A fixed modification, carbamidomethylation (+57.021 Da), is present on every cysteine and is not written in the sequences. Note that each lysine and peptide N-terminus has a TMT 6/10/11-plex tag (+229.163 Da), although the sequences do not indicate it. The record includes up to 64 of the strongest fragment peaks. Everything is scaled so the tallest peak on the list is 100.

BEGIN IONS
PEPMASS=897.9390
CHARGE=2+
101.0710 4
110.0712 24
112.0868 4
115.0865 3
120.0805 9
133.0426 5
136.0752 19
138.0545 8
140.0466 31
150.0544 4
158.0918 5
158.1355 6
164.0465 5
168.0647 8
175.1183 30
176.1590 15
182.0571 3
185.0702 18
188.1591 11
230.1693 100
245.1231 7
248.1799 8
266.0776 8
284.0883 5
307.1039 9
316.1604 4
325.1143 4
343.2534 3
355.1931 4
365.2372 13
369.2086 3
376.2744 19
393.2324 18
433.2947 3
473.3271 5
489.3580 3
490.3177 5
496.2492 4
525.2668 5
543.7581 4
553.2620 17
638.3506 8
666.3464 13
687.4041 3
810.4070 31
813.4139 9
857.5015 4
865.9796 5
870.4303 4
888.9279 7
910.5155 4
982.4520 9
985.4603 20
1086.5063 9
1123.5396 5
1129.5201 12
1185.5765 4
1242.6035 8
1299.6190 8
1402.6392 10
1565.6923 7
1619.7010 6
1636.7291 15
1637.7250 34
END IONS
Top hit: YCLFGDTVNYASR
Conf.: 99%
Not ruled out: n/a
Mass error: +1.4 ppm; Precursor neutral mass: 1793.863 Da; Residues whose order the peaks leave open: Y10-S12
Peaks accounted for: 175.12 y1, 496.25 y4, 810.41 y7, 982.45 y9, 1129.52 y10, 1242.60 y11, 1402.64 y12, 393.23 b1, 553.26 b2, 666.35 b3, 813.41 b4, 870.43 b5, 985.46 b6, 1086.51 b7, 1185.58 b8, 1299.62 b9, 158.09 y1-NH3, 245.12 y2-NH3, 316.16 y3-NH3, 365.24 a1, 525.27 a2, 638.35 a3, 888.93 prec-H2O 2+, 112.09 imm. R-NH3, 120.08 imm. F, 133.04 imm. C(cam), 136.08 imm. Y, 230.17 whole tag

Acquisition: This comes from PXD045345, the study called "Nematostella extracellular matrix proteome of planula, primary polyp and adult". The analysed material came from Nematostella vectensis. Sample details: material: decellularized mesoglea (extracellular matrix). The proteins were cleaved with trypsin. Acquisition instrument: Q Exactive.